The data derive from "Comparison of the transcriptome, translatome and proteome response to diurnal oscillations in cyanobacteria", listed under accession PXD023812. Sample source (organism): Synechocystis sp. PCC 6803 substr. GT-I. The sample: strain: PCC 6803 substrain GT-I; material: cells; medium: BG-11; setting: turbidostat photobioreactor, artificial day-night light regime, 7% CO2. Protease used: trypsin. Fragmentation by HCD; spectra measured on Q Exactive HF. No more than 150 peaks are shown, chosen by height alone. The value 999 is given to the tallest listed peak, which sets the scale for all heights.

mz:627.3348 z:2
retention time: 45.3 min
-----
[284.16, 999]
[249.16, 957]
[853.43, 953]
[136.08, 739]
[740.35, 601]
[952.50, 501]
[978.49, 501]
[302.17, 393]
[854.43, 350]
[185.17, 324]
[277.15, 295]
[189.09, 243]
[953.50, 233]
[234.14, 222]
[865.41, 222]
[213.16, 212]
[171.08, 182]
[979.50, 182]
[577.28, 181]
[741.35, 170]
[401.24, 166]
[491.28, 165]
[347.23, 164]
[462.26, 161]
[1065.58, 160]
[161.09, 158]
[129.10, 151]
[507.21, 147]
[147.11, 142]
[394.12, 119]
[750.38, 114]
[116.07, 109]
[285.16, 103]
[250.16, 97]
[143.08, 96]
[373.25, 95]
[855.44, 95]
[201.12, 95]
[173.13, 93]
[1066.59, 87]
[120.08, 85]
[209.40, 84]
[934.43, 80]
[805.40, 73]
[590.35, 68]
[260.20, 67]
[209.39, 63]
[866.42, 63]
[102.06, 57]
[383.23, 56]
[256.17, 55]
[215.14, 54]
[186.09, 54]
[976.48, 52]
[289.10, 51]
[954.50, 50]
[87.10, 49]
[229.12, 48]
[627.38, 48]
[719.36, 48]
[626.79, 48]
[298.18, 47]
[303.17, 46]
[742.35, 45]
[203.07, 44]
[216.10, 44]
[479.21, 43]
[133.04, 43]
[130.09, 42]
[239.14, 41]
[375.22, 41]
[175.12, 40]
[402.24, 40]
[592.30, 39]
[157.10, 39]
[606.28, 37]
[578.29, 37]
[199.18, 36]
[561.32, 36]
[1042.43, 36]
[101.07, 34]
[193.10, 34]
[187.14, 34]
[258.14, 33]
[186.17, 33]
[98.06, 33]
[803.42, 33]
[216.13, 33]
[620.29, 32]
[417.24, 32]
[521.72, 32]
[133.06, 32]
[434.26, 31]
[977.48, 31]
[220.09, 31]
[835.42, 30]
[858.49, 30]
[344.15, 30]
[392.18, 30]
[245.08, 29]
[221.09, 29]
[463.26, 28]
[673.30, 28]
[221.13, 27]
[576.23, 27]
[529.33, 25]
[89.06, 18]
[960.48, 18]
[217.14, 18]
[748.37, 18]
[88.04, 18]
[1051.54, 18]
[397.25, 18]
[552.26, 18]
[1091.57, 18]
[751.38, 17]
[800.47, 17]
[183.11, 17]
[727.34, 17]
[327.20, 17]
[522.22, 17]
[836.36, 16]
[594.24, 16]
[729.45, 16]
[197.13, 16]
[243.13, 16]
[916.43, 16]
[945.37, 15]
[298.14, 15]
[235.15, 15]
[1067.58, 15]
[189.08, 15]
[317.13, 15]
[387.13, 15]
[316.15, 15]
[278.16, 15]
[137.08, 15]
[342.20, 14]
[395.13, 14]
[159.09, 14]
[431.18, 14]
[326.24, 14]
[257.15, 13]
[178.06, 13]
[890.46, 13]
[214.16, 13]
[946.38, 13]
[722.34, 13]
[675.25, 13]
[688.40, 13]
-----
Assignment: STLVIYDDLSK [0.99]
PTMs: none; Chemical formula: C56H92N12O20; Calculated monoisotopic mass: 1252.6551 Da; From protein: ATP synthase subunit alpha (atpA, P27179); Position in protein: 256-266; Organism: Synechocystis sp.; Residues the ladder does not order: S1-T2
Identified fragments: 284.16 (b3-18), 249.16 (int IY-28), 853.43 (y7), 136.08 (Imm-Y), 740.35 (y6), 952.50 (y8), 302.17 (b3), 854.43 (y7 13C), 185.17 (int LV-28), 277.15 (int IY), 189.09 (b2), 953.50 (y8 13C), 234.14 (y2), 213.16 (int LV), 171.08 (b2-18), 577.28 (y5), 741.35 (y6 13C), 401.24 (b4), 347.23 (y3), 462.26 (y4), 1065.58 (y9), 161.09 (a2), 129.10 (y1-18), 507.21 (int IYDD), 147.11 (y1), 394.12 (int YDD), 285.16 (b3-18 13C), 250.16 (int IY-28 13C), 373.25 (a4), 855.44 (y7 13C2), 201.12 (int LS), 173.13 (int LS-28), 1066.59 (y9 13C), 383.23 (b4-18), 215.14 (int TL), 954.50 (y8 13C2), 229.12 (int DL), 303.17 (b3 13C), 742.35 (y6 13C2), 130.09 (y1-17), 402.24 (b4 13C), 578.29 (y5 13C), 187.14 (int TL-28), 186.17 (int LV-28 13C), 216.13 (y2-18), 835.42 (y7-18), 344.15 (int DDL), 392.18 (int IYD), 463.26 (y4 13C), 88.04 (Imm-D), 183.11 (int LS-18), 197.13 (int TL-18), 298.14 (int DLS-18), 235.15 (y2 13C), 1067.58 (y9 13C2), 316.15 (int DLS), 278.16 (int IY 13C), 137.08 (Imm-Y 13C), 395.13 (int YDD 13C), 431.18 (int DDLS), 326.24 (int LVI), 214.16 (int LV 13C), 722.34 (y6-18)